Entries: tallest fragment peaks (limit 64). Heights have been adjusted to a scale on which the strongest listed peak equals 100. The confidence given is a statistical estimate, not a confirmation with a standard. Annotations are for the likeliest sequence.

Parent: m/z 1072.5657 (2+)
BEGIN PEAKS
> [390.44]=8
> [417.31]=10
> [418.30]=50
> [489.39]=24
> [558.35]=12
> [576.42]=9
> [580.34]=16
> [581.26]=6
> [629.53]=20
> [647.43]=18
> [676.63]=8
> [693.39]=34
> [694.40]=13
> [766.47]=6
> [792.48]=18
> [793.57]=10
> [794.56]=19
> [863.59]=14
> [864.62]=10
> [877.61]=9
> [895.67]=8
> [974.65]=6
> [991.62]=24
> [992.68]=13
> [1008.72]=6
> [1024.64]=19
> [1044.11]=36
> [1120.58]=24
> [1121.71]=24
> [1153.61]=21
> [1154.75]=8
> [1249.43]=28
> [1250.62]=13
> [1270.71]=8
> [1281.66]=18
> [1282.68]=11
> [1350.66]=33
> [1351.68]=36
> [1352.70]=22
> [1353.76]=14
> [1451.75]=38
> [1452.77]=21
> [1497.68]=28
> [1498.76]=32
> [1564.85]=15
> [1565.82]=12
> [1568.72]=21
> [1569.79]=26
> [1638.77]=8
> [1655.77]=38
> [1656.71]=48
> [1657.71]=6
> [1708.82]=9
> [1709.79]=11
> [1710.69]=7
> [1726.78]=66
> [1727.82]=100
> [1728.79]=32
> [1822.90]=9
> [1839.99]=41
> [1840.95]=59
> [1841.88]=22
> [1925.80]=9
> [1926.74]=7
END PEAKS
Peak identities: 390.44 [a1]; 417.31 [y3]; 418.30 [b1]; 489.39 [b2]; 558.35 [b3-H2O]; 576.42 [b3]; 580.34 [y4]; 581.26 [y4 isotope]; 629.53 [b4-H2O]; 647.43 [b4]; 693.39 [y5]; 694.40 [y5 isotope]; 766.47 [a5]; 792.48 [y6]; 793.57 [y6 isotope]; 794.56 [b5]; 863.59 [y7]; 864.62 [y7 isotope]; 877.61 [b6-H2O]; 895.67 [b6]; 974.65 [y8-NH3]; 991.62 [y8]; 992.68 [y8 isotope]; 1024.64 [b7]; 1120.58 [y9]; 1153.61 [b8]; 1154.75 [b8 isotope]; 1281.66 [b9]; 1282.68 [b9 isotope]; 1350.66 [y11]; 1352.70 [b10]; 1353.76 [b10 isotope]; 1451.75 [b11]; 1452.77 [b11 isotope]; 1497.68 [y12]; 1498.76 [y12 isotope]; 1564.85 [b12]; 1565.82 [b12 isotope]; 1568.72 [y13]; 1638.77 [y14-NH3]; 1655.77 [y14]; 1656.71 [y14 isotope]; 1708.82 [y15-H2O]; 1709.79 [y15-NH3 or b13-H2O]; 1726.78 [y15]; 1727.82 [b13]; 1728.79 [b13 isotope]
Leading candidate: [iTRAQ8plex]-LASAFTEEQAVLYNQR (high, 99%)
Modified residues: an iTRAQ 8-plex tag on the N-terminus | Formula: C88[13C]7H150N25[15N]O30 | Monoisotopic mass: 2143.1216 Da | Explained intensity: 74% | Bonds covered: 13 of 15 | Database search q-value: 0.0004 | Protein match: Signal recognition particle subunit SRP68 (Srp68, A0A8I6G2B2) | Location: 288-303 | Order taken from the database: N14-R16

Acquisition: The sample was obtained from Rattus rattus. Experimental condition: material: INS-1E insulinoma cells; strain: INS-1E. Digestion: trypsin. MS2 spectra: CID, acquired on LTQ Orbitrap Velos. Fragment m/z values are accurate only to about 0.5.